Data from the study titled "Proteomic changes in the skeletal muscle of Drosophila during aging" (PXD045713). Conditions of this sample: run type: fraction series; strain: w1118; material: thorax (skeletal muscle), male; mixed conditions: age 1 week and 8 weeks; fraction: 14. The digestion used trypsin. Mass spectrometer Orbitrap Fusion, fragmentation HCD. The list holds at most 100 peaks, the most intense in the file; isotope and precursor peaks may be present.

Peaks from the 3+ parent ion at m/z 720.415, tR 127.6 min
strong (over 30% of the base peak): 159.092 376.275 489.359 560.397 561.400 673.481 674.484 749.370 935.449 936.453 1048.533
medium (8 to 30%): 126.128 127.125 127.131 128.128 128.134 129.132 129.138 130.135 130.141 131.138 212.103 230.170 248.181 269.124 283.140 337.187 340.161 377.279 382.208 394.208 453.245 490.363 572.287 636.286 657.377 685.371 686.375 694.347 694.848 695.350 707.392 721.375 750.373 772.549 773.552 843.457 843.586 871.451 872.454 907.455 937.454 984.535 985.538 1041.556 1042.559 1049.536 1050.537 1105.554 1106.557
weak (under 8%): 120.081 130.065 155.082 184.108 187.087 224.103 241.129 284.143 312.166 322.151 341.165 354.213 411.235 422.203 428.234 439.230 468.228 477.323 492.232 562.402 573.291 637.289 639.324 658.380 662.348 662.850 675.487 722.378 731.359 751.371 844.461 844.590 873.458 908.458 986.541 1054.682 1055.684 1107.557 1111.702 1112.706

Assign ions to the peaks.
376.275  y_1 +K(tmt)
489.359  y_2 +L
560.397  y_3 +A
673.481  y_4 +L
772.549  y_5 +V
843.586  y_6 +A
1054.682  y_8 +PN
1111.702  y_9 +G
492.232  b_2 +(tmt)-M(ox)D
636.286  b_4 +GS
749.370  b_5 +I
935.449  b_6 +W
1048.533  b_7 +L
1105.554  b_8 +G
428.234  b_2-CH4SO
572.287  b_4-CH4SO
685.371  b_5-CH4SO
731.359  b_5-H2O
871.451  b_6-CH4SO
984.535  b_7-CH4SO
1041.556  b_8-CH4SO
721.375  a_5
907.455  a_6
155.082  GP internal
184.108  PN-CO internal
212.103  PN internal
269.124  GPN internal
283.140  PNA internal
340.161  GPNA internal
382.208  LGPN internal
159.092  imm(W)
230.170  whole tag
126.128  tag reporter
127.125  tag reporter
127.131  tag reporter
128.128  tag reporter
128.134  tag reporter
129.132  tag reporter
129.138  tag reporter
130.135  tag reporter
130.141  tag reporter
131.138  tag reporter
284.143  PNA internal iso1
341.165  GPNA internal iso1
377.279  y_1 iso1
490.363  y_2 iso1
561.400  y_3 iso1
562.402  y_3 iso2
573.291  b_4-CH4SO iso1
637.289  b_4 iso1
674.484  y_4 iso1
675.487  y_4 iso2
686.375  b_5-CH4SO iso1
722.378  a_5 iso1
750.373  b_5 iso1
751.371  b_5 iso2
773.552  y_5 iso1
844.590  y_6 iso1
872.454  b_6-CH4SO iso1
873.458  b_6-CH4SO iso2
908.458  a_6 iso1
936.453  b_6 iso1
937.454  b_6 iso2
985.538  b_7-CH4SO iso1
986.541  b_7-CH4SO iso2
1042.559  b_8-CH4SO iso1
1049.536  b_7 iso1
1050.537  b_7 iso2
1055.684  y_8 iso1
1106.557  b_8 iso1
1107.557  b_8 iso2
1112.706  y_9 iso1

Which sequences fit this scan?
{"(tmt)-M(ox)DGSIWLGPNAVLALK(tmt)": "99%"}

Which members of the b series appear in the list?
b2, b4, b5, b6, b7 and b8.

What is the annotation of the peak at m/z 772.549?
m/z 772.549 corresponds to y_5, i.e. the last 5 residues (VLALK), charge 1+.